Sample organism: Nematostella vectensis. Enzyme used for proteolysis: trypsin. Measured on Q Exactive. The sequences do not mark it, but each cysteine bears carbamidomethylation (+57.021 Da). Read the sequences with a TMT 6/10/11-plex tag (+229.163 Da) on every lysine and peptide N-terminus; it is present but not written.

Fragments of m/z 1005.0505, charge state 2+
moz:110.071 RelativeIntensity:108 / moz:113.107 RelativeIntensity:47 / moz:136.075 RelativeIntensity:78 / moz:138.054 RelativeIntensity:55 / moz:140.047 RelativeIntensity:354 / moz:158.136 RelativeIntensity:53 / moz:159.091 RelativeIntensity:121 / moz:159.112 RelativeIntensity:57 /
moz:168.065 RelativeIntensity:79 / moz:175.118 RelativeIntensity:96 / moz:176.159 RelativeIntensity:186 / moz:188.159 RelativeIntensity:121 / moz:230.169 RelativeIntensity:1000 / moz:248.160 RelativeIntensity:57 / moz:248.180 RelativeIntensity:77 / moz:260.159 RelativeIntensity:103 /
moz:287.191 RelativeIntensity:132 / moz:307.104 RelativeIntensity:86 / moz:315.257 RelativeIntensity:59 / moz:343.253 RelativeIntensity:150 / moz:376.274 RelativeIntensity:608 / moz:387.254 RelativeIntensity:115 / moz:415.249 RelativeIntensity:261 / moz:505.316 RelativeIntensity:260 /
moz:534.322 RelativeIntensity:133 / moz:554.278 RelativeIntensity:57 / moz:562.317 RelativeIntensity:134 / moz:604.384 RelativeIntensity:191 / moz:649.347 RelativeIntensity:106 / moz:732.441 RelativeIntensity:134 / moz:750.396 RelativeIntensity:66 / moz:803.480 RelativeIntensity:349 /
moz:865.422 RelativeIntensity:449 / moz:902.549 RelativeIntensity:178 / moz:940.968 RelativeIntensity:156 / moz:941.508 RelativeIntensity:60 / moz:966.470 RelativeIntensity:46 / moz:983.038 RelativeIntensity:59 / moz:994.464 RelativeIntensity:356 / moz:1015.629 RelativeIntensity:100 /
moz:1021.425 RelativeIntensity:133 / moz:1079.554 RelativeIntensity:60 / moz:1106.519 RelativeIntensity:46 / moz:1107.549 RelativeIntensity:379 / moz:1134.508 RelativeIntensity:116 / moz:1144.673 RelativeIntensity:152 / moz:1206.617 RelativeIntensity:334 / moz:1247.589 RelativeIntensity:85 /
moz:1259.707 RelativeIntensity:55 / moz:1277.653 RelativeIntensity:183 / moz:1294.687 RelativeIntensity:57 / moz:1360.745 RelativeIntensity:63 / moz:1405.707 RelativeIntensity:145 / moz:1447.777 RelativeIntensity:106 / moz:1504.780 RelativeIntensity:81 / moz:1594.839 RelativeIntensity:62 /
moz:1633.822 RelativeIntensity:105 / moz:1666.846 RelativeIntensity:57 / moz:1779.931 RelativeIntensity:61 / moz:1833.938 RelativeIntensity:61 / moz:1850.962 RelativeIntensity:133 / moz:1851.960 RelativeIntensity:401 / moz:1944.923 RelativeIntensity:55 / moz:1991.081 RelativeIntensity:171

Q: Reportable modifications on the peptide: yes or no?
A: No modification to report.

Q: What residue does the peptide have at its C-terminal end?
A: K (lysine).

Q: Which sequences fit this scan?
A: GQFSTDELVAQVEK
Reliability: 0.99

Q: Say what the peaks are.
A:
* 230.169 = intact tag
* 287.191 = b1
* 376.274 = y1
* 387.254 = a2
* 415.249 = b2
* 505.316 = y2
* 534.322 = a3
* 562.317 = b3
* 604.384 = y3
* 649.347 = b4
* 732.441 = y4
* 750.396 = b5
* 803.480 = y5
* 865.422 = b6
* 902.549 = y6
* 966.470 = a7
* 994.464 = b7
* 1015.629 = y7
* 1079.554 = a8
* 1107.549 = b8
* 1144.673 = y8
* 1206.617 = b9
* 1259.707 = y9
* 1277.653 = b10
* 1360.745 = y10
* 1405.707 = b11
* 1447.777 = y11
* 1504.780 = b12
* 1594.839 = y12
* 1633.822 = b13

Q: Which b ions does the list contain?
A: b1, b2, b3, b4, b5, b6, b7, b8, b9, b10, b11, b12 and b13.